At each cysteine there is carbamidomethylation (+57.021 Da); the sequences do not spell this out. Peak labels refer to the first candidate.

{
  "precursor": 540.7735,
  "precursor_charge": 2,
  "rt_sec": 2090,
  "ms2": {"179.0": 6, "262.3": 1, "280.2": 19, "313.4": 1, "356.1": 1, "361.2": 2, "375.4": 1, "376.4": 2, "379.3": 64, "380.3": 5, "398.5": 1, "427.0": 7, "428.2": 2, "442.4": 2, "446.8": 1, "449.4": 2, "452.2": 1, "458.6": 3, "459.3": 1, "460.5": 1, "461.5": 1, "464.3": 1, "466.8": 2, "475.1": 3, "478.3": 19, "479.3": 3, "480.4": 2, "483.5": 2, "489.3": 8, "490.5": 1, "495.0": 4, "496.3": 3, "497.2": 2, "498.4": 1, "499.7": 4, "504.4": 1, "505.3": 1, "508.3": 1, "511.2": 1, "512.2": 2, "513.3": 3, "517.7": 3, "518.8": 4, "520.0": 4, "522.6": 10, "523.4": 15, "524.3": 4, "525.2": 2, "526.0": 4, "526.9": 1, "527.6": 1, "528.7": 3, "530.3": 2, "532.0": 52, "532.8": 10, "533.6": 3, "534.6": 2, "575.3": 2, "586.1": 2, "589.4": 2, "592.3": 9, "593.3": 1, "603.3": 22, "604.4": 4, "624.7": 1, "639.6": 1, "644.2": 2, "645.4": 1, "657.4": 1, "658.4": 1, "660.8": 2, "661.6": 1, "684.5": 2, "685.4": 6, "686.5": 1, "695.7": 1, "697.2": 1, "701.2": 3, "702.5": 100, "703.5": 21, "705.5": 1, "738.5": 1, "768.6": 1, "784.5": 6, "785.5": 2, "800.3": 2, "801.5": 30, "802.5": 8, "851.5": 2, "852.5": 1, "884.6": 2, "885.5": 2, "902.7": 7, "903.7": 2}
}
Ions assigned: 179.0: y1, 280.2: y2, 379.3: y3, 380.3: y3 13C, 478.3: y4, 479.3: y4 13C, 489.3: b4, 532.0: prec-H2O 2+, 592.3: y5, 593.3: y5 13C, 603.3: b5, 604.4: b5 13C, 685.4: b6-NH3, 686.5: b6-NH3 13C, 702.5: b6, 703.5: b6 13C, 784.5: b7-NH3, 785.5: b7-NH3 13C, 801.5: b7, 802.5: b7 13C, 884.6: b8-H2O, 902.7: b8, 903.7: b8 13C
Peptide matches:
1) IDFLNVVTC - almost certain
Modifications: only the fixed ones; Calculated monoisotopic mass: 1079.5321 Da; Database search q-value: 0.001; Protein: Netrin-G2 (NTNG2, Q96CW9); Protein's organism: Homo sapiens; Cleavage: one end was not made by the enzyme; Order not fixed by the main ion series: I1-L4

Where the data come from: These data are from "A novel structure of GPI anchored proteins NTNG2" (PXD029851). Species: Homo sapiens. Experimental condition: strain: Expi293F; material: purified protein from PI-PLC-released cell supernatant; genotype: transient expression of HA-NTNG2; extract: HA affinity purification, in-gel chymotrypsin digest. Digest: chymotrypsin. Instrument = LTQ Orbitrap Velos. Fragments were measured at unit resolution, so match them within 0.5 m/z.